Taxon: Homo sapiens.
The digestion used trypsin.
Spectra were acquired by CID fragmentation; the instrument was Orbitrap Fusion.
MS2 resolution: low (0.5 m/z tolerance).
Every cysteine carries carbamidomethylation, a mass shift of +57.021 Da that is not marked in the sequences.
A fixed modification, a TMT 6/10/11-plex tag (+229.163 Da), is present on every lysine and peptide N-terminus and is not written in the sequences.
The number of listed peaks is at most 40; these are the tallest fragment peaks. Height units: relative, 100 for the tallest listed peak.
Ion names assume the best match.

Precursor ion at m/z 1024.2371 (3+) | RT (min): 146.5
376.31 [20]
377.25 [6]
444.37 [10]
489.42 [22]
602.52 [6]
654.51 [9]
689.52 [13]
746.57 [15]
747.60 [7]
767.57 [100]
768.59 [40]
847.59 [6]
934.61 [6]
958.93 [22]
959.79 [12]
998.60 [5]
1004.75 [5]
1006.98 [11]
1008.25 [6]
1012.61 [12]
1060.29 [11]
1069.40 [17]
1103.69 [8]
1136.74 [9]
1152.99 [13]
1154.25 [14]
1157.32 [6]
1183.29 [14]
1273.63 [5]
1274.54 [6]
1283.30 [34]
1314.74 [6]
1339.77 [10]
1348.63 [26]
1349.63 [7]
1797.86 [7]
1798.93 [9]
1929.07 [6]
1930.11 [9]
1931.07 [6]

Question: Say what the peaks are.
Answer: 376.31 y1; 377.25 y1+i; 444.37 b2; 489.42 y2; 602.52 y3; 654.51 b4; 689.52 y4; 746.57 y5; 747.60 y5+i; 767.57 b5; 768.59 b5+i; 847.59 y6; 934.61 y7; 1004.75 y8-NH3; 1006.98 y17(2+); 1060.29 b18-H2O(2+); 1069.40 b18(2+); 1103.69 b19-H2O(2+); 1136.74 y9; 1152.99 y20(2+); 1154.25 b20-H2O(2+); 1348.63 b24(2+); 1798.93 y15

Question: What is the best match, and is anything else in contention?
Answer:
  LTPLLPPPLTDMDSTLDSSTGSLLK	0.99